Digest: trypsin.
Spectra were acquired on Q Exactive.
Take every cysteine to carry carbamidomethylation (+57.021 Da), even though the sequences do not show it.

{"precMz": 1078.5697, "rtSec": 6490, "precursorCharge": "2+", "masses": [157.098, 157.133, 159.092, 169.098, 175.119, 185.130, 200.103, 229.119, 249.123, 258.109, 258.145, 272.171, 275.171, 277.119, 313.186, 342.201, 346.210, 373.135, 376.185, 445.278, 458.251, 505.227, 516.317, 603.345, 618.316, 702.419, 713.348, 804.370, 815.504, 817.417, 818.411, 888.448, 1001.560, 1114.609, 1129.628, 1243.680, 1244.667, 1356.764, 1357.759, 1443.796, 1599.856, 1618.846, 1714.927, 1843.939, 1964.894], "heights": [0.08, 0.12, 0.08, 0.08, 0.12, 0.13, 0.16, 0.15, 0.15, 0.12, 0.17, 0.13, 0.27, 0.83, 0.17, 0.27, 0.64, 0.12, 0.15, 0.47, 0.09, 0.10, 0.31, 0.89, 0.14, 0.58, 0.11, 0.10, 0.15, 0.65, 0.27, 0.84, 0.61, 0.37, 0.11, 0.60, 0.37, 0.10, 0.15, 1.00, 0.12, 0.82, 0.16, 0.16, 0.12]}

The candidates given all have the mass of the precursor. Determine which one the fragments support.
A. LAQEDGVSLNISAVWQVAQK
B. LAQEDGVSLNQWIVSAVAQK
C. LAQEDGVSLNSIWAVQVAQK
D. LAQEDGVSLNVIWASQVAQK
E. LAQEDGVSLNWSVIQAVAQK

B fits best.

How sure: very strong, 99%
Interpreted peaks: GV internal 157.098 | a2+ 157.133 | imm. W 159.092 | b2+ 185.130 | AQ internal 200.103 | QE internal 258.109 | y2-NH3+ 258.145 | y2+ 275.171 | b3+ 313.186 | y3+ 346.210 | QED internal 373.135 | y4+ 445.278 | y5+ 516.317 | y6+ 603.345 | y7+ 702.419 | b7+ 713.348 | y8+ 815.504 | y9+ 1001.560 | y10+ 1129.628 | y11+ 1243.680 | y12+ 1356.764 | y12+ isotope 1357.759 | y13+ 1443.796 | y15+ 1599.856 | y16+ 1714.927 | y17+ 1843.939